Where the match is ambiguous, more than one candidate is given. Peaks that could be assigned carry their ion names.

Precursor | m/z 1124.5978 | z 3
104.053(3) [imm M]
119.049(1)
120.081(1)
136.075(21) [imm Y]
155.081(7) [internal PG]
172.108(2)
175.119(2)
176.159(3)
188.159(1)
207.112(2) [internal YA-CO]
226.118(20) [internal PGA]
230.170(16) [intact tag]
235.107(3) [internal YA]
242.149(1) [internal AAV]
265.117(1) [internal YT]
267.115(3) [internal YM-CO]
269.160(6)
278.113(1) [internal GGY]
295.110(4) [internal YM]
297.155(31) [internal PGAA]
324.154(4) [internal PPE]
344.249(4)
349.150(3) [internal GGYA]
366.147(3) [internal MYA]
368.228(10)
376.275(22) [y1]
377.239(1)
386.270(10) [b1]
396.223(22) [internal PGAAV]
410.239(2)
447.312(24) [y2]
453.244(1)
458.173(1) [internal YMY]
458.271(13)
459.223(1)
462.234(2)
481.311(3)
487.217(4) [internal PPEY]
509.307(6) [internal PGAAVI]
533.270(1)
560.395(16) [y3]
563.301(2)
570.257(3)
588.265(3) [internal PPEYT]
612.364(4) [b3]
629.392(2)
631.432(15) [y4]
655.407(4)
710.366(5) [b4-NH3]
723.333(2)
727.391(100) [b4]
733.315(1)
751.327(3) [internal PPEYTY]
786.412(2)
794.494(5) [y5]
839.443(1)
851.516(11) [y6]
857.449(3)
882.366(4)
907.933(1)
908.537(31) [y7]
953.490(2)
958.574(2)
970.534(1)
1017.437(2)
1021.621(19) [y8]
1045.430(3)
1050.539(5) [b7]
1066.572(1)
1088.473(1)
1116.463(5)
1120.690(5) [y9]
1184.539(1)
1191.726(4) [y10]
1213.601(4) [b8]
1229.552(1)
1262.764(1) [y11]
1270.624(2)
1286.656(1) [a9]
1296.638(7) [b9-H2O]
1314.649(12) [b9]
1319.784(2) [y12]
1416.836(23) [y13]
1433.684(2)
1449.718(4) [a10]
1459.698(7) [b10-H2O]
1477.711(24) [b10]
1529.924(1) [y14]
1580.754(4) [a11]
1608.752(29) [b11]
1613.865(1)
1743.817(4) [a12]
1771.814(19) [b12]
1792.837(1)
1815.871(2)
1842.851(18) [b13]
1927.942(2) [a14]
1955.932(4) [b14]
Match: (tmt)-RPEDPPEYTYMYAIPGAAVIGGYALAK(tmt) - 0.99
Formula: C151[13C]8H241N33[15N]2O43S
Precursor error: +1.1 ppm
Bonds covered: 23 of 26

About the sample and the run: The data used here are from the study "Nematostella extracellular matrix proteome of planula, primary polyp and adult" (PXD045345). Source species: Nematostella vectensis. Sample details: material: decellularized mesoglea (extracellular matrix). Protein cleavage by trypsin. Acquisition was done on Q Exactive.